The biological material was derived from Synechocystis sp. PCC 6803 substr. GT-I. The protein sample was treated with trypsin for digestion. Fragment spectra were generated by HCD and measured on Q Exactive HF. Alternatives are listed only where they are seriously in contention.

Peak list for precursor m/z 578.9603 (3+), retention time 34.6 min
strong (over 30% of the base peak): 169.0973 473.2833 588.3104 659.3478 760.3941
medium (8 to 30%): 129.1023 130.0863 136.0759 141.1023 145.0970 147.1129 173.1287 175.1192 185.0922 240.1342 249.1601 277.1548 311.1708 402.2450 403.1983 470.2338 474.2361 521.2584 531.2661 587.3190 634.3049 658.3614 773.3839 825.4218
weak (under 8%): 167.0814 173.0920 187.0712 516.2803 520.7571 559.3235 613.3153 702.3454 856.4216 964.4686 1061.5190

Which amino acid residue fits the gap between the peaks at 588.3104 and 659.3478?
A difference of 71.0374 is observed; it matches alanine (A), residue mass 71.0371.

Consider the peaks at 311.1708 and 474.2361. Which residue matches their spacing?
The distance between the peaks is 163.0653, which fits the residue mass of tyrosine (Y), 163.0633.

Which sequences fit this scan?
  APAAYIADTTTAN[Deamidated]AQVR | 99%

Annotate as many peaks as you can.
y(1) (175.1192); y(3) (402.2450); y(4) (473.2833); y(5) (588.3104); y(6) (659.3478); y(7) (760.3941); b(2) (169.0973); b(3) (240.1342); b(4) (311.1708); b(5) (474.2361); b(6) (587.3190); b(7) (658.3614); b(8) (773.3839); b(9)-H2O (856.4216); a(2) (141.1023); a(6) (559.3235); int. TA-CO (145.0970); int. TA (173.0920); int. AD (187.0712); int. YI-CO (249.1601); int. YI (277.1548); int. PAAY (403.1983); int. PAAYI (516.2803); immonium Y (136.0759)

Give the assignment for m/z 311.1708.
At m/z 311.1708 the ion is b(4), which denotes the first 4 residues (APAA), charge 1+.

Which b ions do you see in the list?
b2, b3, b4, b5, b6, b7 and b8.

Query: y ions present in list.
y1, y3, y4, y5, y6 and y7.